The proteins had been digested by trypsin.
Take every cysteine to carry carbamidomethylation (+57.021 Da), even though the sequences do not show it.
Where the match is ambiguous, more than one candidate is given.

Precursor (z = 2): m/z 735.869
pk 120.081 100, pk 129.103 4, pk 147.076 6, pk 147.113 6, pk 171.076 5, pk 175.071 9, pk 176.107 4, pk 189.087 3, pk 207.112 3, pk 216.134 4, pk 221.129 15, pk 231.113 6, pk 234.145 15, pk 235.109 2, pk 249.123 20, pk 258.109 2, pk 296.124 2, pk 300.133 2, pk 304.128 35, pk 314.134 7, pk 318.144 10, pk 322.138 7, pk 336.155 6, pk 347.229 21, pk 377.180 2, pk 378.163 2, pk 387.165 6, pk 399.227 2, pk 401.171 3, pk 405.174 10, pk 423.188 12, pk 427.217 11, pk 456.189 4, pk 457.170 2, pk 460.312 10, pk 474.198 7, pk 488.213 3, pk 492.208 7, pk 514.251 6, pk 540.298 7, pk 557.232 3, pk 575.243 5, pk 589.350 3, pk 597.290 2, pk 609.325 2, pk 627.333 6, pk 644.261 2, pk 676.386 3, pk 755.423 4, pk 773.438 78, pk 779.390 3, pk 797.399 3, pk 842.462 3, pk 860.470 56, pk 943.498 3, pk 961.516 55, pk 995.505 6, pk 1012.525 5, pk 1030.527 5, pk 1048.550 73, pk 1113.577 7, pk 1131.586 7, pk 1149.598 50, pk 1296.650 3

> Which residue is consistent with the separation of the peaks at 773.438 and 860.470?
gap=87.032; residue=serine (S); residue mass=87.032

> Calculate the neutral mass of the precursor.
(m/z − 1.00728) × 2 = 1469.723 Da.

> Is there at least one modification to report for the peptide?
No reportable modification.

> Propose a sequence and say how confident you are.
SSFTSTSPSEILSK (prob. 99%)

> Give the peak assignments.
120.081 -> imm(F), 129.103 -> y1-H2O, 147.076 -> a2, 147.113 -> y1, 171.076 -> TS-H2O internal, 175.071 -> b2, 189.087 -> TS internal, 207.112 -> SF-CO internal, 216.134 -> y2-H2O, 221.129 -> FT-CO internal, 231.113 -> FT-H2O internal, 234.145 -> y2, 235.109 -> SF internal, 249.123 -> FT internal, 296.124 -> PSE-H2O internal, 304.128 -> b3-H2O, 314.134 -> PSE internal, 318.144 -> SFT-H2O internal, 322.138 -> b3, 336.155 -> SFT internal, 347.229 -> y3, 405.174 -> b4-H2O, 423.188 -> b4, 427.217 -> PSEI internal, 460.312 -> y4, 492.208 -> b5-H2O, 540.298 -> PSEIL internal, 589.350 -> y5, 627.333 -> PSEILS internal, 676.386 -> y6, 755.423 -> y7-H2O, 773.438 -> y7, 842.462 -> y8-H2O, 860.470 -> y8, 943.498 -> y9-H2O, 961.516 -> y9, 1048.550 -> y10, 1131.586 -> y11-H2O, 1149.598 -> y11

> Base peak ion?
m/z 120.081 = imm(F); the immonium ion of phenylalanine.

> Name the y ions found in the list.
y1, y2, y3, y4, y5, y6, y7, y8, y9, y10 and y11.